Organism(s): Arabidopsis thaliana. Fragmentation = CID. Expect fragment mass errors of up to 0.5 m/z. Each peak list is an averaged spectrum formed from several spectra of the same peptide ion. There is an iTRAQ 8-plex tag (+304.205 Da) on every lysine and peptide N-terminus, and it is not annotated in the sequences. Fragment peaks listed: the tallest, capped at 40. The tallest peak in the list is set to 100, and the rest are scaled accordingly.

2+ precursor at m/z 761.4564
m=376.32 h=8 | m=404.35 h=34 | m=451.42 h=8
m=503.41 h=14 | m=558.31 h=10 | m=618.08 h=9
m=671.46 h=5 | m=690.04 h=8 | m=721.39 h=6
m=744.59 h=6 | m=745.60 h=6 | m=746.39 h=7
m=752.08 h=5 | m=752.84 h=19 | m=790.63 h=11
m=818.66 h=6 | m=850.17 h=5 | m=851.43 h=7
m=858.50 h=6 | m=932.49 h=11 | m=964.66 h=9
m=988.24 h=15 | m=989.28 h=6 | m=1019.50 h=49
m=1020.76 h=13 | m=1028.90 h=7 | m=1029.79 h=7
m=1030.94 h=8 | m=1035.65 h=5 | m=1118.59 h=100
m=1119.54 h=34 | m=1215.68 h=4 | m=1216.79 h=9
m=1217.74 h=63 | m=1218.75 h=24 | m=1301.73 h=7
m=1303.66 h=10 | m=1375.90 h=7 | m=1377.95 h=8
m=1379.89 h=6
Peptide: VVSNFIAQALR [secure, 99%]
Modified residues: only the fixed ones | Matched intensity: 66% | Backbone bonds with an ion: 6 of 10 | Order taken from the database: N4-F5, Q8-R11
Assigned peaks: 558.31 = y(5), 671.46 = y(6) +I, 932.49 = y(8) +NF, 1019.50 = y(9) +S, 1118.59 = y(10) +V, 404.35 = b(1) +V, 503.41 = b(2) +V, 851.43 = b(5) +SNF, 964.66 = b(6) +I, 1035.65 = b(7) +A, 1216.79 = b(9)-H2O, 1217.74 = b(9)-NH3, 376.32 = a(1), 1119.54 = y(10) isotope, 1218.75 = b(9)-NH3 isotope